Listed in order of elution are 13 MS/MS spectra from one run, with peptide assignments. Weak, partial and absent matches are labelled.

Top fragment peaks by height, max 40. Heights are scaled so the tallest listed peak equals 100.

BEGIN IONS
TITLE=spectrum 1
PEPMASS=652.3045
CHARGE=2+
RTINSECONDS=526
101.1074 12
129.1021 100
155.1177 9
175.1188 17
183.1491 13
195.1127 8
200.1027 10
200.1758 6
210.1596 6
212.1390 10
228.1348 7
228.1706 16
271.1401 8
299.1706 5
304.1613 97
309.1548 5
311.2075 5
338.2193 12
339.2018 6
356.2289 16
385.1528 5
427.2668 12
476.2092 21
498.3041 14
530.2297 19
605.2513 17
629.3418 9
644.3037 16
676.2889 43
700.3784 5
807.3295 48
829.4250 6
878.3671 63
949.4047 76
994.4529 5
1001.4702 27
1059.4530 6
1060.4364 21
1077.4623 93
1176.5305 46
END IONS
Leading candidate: no peptide assigned

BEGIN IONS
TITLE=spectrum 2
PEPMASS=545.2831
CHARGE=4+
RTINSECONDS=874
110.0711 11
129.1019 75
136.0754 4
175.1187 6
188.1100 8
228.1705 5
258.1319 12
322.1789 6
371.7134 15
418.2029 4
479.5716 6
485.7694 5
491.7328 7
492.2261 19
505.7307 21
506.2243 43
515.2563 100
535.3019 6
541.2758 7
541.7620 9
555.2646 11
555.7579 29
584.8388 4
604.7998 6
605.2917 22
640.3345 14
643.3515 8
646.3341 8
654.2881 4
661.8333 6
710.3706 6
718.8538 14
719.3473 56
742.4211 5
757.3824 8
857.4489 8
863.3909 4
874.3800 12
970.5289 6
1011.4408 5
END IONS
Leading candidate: unidentified

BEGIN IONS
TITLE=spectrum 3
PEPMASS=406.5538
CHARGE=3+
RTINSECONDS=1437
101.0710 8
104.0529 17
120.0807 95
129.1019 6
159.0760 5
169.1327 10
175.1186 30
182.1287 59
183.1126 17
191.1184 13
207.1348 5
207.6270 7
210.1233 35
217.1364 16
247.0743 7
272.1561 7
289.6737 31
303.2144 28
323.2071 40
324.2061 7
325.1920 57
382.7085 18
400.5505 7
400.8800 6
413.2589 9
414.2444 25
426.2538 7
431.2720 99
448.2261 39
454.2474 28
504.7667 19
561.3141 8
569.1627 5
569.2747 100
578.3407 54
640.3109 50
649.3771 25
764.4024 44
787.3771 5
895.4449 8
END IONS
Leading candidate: unidentified

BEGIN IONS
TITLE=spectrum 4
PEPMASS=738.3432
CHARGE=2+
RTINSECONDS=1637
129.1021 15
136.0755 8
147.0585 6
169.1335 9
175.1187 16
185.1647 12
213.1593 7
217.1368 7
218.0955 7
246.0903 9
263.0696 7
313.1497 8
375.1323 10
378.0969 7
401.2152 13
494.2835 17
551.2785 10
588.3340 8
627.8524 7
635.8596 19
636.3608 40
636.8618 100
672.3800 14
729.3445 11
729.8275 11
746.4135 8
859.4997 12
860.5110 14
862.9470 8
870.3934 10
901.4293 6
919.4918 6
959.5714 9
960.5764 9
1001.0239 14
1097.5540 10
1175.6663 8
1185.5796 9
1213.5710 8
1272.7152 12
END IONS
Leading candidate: C(+71.04)AETLFMDYRR
ID confidence: 40%
Alternatives: none
Marked peaks: 136.0755 = imm. Y | 147.0585 = a(1) | 175.1187 = y(1) | 218.0955 = a(2) | 246.0903 = b(2) | 375.1323 = b(3) | 494.2835 = y(3) | 551.2785 = y(8)++ | 729.8275 = parent-NH3++ | 870.3934 = y(6)-NH3 | 1213.5710 = y(9)-NH3

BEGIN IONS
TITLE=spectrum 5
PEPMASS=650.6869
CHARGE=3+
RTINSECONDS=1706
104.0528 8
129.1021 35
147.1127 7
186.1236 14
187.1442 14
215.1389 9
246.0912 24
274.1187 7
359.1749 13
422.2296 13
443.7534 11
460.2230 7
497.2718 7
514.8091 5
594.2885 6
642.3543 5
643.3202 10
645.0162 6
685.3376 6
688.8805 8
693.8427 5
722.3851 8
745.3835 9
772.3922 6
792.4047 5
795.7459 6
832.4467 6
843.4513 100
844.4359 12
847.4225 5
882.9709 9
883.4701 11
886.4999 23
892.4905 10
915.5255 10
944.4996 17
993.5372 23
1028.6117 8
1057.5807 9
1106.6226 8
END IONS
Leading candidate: GKTC(+71.04)IGNVITGIKDGQFK
ID confidence: 75%
Alternatives: none
Marked peaks: 129.1021 = y(1)-H2O | 147.1127 = y(1) | 186.1236 = b(2) | 497.2718 = y(9)++ | 594.2885 = y(5) | 645.0162 = parent-NH3+++ | 688.8805 = y(13)++ | 722.3851 = y(6) | 832.4467 = y(15)++ | 844.4359 = b(8) | 882.9709 = y(16)++ | 883.4701 = y(16)++ 13C | 892.4905 = y(8) | 993.5372 = y(9) | 1106.6226 = y(10)

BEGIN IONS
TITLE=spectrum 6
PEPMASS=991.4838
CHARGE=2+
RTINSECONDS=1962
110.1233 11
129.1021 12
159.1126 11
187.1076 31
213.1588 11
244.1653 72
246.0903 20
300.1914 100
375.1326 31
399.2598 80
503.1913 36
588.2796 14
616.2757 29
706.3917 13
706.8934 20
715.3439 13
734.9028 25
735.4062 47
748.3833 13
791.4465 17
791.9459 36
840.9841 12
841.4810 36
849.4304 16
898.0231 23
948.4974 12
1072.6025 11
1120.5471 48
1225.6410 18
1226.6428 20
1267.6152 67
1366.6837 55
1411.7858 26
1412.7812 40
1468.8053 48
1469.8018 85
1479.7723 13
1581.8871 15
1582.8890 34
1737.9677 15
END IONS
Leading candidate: C(+71.04)AEQIVFGDVTSGATGDIK
ID confidence: 75%
Alternatives: none
Marked peaks: 129.1021 = y(1)-H2O | 246.0903 = b(2) | 375.1326 = b(3) | 503.1913 = b(4) | 588.2796 = a(5) | 616.2757 = b(5) | 715.3439 = b(6) | 748.3833 = y(8) | 849.4304 = y(9) | 948.4974 = y(10) | 1120.5471 = y(12) | 1267.6152 = y(13) | 1366.6837 = y(14) | 1479.7723 = y(15)

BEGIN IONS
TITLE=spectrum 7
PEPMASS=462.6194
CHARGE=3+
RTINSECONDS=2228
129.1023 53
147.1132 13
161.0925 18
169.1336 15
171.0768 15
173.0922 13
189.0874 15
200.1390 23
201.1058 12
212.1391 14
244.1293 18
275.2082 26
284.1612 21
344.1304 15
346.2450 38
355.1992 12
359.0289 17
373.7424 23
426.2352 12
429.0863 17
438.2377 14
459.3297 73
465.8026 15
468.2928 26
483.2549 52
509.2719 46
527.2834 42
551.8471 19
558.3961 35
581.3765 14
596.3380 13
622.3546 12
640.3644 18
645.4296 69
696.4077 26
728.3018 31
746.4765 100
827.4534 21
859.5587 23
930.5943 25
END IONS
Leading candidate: T(-18.01)SLTAAITSVLAKK
ID confidence: 40%
Alternatives: TS(-18.01)LTAAITSVLAKK (30%); TSLT(-18.01)AAITSVLAKK (20%)
The doubt is over which residue is modified.
Marked peaks under the best match: 129.1023 = y(1)-H2O | 147.1132 = y(1) | 161.0925 = int. TS-CO | 171.0768 = b(2) | 173.0922 = int. TA | 189.0874 = int. TS | 200.1390 = int. AK | 244.1293 = int. TAA | 275.2082 = y(2) | 284.1612 = b(3) | 346.2450 = y(3) | 373.7424 = y(7)++ | 438.2377 = b(5)-H2O | 459.3297 = y(4) | 465.8026 = y(9)++ | 509.2719 = b(6)-H2O | 527.2834 = b(6) | 551.8471 = y(11)++ | 558.3961 = y(5) | 622.3546 = b(7)-H2O | 640.3644 = b(7) | 645.4296 = y(6) | 746.4765 = y(7) | 859.5587 = y(8) | 930.5943 = y(9)

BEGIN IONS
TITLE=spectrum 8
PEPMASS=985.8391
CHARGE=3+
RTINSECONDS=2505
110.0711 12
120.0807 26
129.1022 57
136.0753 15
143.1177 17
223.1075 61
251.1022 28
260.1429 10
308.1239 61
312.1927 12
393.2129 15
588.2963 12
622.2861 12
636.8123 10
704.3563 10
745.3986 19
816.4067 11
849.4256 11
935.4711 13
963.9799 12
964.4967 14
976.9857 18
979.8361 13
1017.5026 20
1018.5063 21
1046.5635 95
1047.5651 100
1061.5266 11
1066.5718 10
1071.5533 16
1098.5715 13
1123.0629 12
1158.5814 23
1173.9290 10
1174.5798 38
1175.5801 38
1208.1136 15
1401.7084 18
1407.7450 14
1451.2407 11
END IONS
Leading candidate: RLGVFGDWENPYLTMKPAYEANILR as its M+2 isotope
ID confidence: 35%
Alternatives: RLGVFGDWENPYLTMKPAYEAN(+0.98)ILR as its M+1 isotope (25%)
A deamidated peptide is hard to tell from a heavier isotope of the unmodified one.
Marked peaks under the best match: 120.0807 = imm. F | 136.0753 = imm. Y | 745.3986 = b(7) | 816.4067 = b(14)-NH3++ | 1046.5635 = y(9) | 1047.5651 = y(9) 13C | 1174.5798 = b(10) | 1175.5801 = b(20)-H2O++

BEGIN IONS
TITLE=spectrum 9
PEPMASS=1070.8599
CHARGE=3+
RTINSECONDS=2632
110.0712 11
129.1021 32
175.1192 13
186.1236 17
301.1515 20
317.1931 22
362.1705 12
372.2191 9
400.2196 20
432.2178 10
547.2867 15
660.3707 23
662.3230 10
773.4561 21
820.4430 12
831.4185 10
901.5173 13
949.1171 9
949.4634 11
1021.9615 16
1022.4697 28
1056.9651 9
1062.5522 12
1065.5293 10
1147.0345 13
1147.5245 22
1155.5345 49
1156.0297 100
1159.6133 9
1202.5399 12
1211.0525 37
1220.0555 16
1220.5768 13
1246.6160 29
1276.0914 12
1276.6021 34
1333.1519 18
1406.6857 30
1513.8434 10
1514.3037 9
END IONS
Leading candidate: GKDVFLIQPTCPPT(-18.01)NHNIM(+15.99)ELCVMVDAAR
ID confidence: 15%
Alternatives: GKDVFLIQPT(-18.01)CPPTNHNIM(+15.99)ELCVMVDAAR (15%); GKDVFLIQPTCPPTNHNIM(+15.99)E(-18.01)LCVMVDAAR (5%)
The doubt is over which residue is modified.
Marked peaks under the best match: 110.0712 = imm. H | 175.1192 = y(1) | 186.1236 = b(2) | 301.1515 = b(3) | 317.1931 = y(3) | 362.1705 = int. DVF | 400.2196 = b(4) | 432.2178 = y(4) | 547.2867 = b(5) | 660.3707 = b(6) | 662.3230 = y(6) | 773.4561 = b(7) | 901.5173 = b(8) | 1155.5345 = y(21)++ | 1156.0297 = y(21)++ 13C | 1211.0525 = y(22)-NH3++ | 1276.0914 = y(23)++ | 1276.6021 = y(23)++ 13C

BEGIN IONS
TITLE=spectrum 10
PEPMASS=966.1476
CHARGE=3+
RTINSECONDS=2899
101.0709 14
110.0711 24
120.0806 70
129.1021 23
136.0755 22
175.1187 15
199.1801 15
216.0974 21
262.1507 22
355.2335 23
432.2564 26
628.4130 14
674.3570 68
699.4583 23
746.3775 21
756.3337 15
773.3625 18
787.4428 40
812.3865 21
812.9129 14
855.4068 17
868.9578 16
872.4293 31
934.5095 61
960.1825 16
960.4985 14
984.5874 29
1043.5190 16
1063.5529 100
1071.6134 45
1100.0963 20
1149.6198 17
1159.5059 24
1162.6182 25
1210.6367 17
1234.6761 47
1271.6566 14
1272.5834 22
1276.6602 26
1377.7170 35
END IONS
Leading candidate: AMGGNTQLVGDDLFVTNVEFLNQGISR as its M+1 isotope
ID confidence: 99%
Alternatives: none
Marked peaks: 101.0709 = imm. Q | 120.0806 = imm. F | 175.1187 = y(1) | 216.0974 = int. NT | 262.1507 = y(2) | 432.2564 = y(4) | 674.3570 = y(6) | 756.3337 = b(8)-NH3 | 773.3625 = b(8) | 787.4428 = y(7) | 855.4068 = b(9)-NH3 | 872.4293 = b(9) | 934.5095 = y(8) | 1063.5529 = y(9) | 1159.5059 = b(12) | 1162.6182 = y(10) | 1272.5834 = b(13) | 1276.6602 = y(11) | 1377.7170 = y(12)

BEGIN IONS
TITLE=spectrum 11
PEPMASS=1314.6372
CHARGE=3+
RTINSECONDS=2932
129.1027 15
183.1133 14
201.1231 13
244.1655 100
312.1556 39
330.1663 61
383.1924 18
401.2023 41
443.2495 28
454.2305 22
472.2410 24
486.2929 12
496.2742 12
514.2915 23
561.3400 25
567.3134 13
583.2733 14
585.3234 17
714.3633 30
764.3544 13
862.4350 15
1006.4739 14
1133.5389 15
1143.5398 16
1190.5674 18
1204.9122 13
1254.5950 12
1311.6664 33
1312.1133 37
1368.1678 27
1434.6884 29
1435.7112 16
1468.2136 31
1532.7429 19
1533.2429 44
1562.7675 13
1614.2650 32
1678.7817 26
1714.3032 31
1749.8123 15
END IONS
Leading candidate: LSELAAEYESLLNELSEEDKDKPFVNDEGDAFVPK as its M+1 isotope
ID confidence: 99%
Alternatives: none
Marked peaks: 129.1027 = y(1)-H2O | 183.1133 = b(2)-H2O | 201.1231 = b(2) | 244.1655 = y(2) | 312.1556 = b(3)-H2O | 330.1663 = b(3) | 401.2023 = int. SELA | 443.2495 = b(4) | 486.2929 = a(5) | 496.2742 = b(5)-H2O | 514.2915 = b(5) | 561.3400 = y(5) | 567.3134 = b(6)-H2O | 585.3234 = b(6) | 714.3633 = b(7) | 862.4350 = y(8) | 1006.4739 = b(9) | 1133.5389 = y(20)++ | 1190.5674 = y(11) | 1254.5950 = y(22)++ | 1368.1678 = y(24)++ | 1434.6884 = y(13) | 1468.2136 = y(26)++ | 1532.7429 = y(27)++ | 1533.2429 = y(27)++ 13C | 1562.7675 = b(14) | 1614.2650 = y(28)++ | 1678.7817 = y(29)++ | 1714.3032 = y(30)++ | 1749.8123 = y(31)++

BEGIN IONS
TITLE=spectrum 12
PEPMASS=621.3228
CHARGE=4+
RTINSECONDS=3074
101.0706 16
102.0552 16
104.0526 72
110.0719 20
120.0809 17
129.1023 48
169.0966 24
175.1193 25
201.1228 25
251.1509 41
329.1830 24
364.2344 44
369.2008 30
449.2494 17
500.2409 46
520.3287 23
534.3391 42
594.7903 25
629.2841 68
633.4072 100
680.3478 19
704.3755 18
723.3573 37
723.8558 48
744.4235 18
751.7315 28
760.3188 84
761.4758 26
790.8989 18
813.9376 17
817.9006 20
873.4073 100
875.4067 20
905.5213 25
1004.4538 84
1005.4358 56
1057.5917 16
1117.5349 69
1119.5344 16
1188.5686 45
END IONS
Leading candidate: LHLIGVAGSGMSGLALMLMEMGHR as its M+1 isotope
ID confidence: 99%
Alternatives: none
Marked peaks: 102.0552 = imm. E | 104.0526 = imm. M | 110.0719 = imm. H | 175.1193 = y(1) | 251.1509 = b(2) | 329.1830 = int. SGLA | 364.2344 = b(3) | 369.2008 = y(3) | 500.2409 = y(4) | 534.3391 = b(5) | 594.7903 = y(10)++ | 629.2841 = y(5) | 633.4072 = b(6) | 723.3573 = y(13)++ | 723.8558 = y(13)++ 13C | 760.3188 = y(6) | 761.4758 = b(8) | 873.4073 = y(7) | 905.5213 = b(10) | 1004.4538 = y(8) | 1117.5349 = y(9) | 1188.5686 = y(10)

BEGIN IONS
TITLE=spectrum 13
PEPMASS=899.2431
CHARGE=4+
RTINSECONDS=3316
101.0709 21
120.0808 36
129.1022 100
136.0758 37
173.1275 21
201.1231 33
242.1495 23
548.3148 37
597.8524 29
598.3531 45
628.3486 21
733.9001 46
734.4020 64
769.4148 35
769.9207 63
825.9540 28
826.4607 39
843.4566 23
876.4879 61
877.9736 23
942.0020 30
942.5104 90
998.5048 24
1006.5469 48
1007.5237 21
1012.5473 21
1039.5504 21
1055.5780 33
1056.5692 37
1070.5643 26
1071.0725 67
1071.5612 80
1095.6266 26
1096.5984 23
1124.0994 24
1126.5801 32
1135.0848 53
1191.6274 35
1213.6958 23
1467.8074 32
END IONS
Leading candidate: DIAKIMNLLTVLQEQMTLAPDAKPDKAGVEAIR as its M+1 isotope
ID confidence: 35%
Alternatives: DIAKIMNLLTVLQ(+0.98)EQMTLAPDAKPDKAGVEAIR (20%)
A deamidated peptide is hard to tell from a heavier isotope of the unmodified one.
Marked peaks under the best match: 101.0709 = imm. Q | 201.1231 = a(2) | 548.3148 = b(10)-H2O++ | 597.8524 = b(11)-H2O++ | 598.3531 = b(11)-NH3++ | 628.3486 = y(18)+++ | 733.9001 = y(14)++ | 734.4020 = y(14)++ 13C | 769.4148 = y(15)++ | 769.9207 = y(15)++ 13C | 825.9540 = y(16)++ | 826.4607 = y(16)++ 13C | 876.4879 = y(17)++ | 942.0020 = y(18)++ | 942.5104 = y(18)++ 13C | 1055.5780 = y(10) | 1070.5643 = y(20)++ | 1071.0725 = y(20)++ 13C | 1095.6266 = b(10)-H2O | 1096.5984 = b(10)-NH3

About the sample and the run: Organism: Akkermansia muciniphila ATCC BAA-835. Experimental condition: strain: MucT (ATCC BAA-835); material: cells; medium: basal medium; treatment: vehicle control; time: 21 h. Proteins were digested with trypsin. How were the spectra acquired? On Orbitrap Exploris 480, using HCD.